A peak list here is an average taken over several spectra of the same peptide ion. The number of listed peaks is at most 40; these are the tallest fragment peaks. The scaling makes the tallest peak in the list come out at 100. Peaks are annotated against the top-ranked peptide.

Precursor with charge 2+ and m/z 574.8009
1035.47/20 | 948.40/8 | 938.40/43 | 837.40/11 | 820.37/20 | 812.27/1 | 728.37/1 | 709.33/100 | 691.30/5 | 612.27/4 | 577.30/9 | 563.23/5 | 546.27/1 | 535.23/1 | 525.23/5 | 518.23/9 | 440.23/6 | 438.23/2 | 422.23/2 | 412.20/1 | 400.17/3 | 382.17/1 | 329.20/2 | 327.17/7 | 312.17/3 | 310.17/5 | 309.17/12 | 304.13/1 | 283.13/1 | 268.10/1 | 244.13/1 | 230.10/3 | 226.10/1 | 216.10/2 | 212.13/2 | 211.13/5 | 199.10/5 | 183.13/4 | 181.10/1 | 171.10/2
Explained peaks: y2+ +YK = 310.17, y3+ +Q = 438.23, y4+ +S = 525.23, y5+ +S = 612.27, y6+ +P = 709.33, y7+ +Q = 837.40, y8+ +T = 938.40, y9+ +P = 1035.47, y9++ = 518.23, b2+ +IP = 211.13, b3+ +T = 312.17, b4+ +Q = 440.23, y6-H2O+ = 691.30, y7-NH3+ = 820.37, b4-H2O+ = 422.23, a2+ = 183.13
What it could be:
* IPTQPSSQYK	99%
Matched intensity: 76%; Bonds covered: 8 of 9; Species: Rattus norvegicus

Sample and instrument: The sample originates from Rattus norvegicus. Fragmentation: CID. Expect fragment mass errors of up to 0.5 m/z.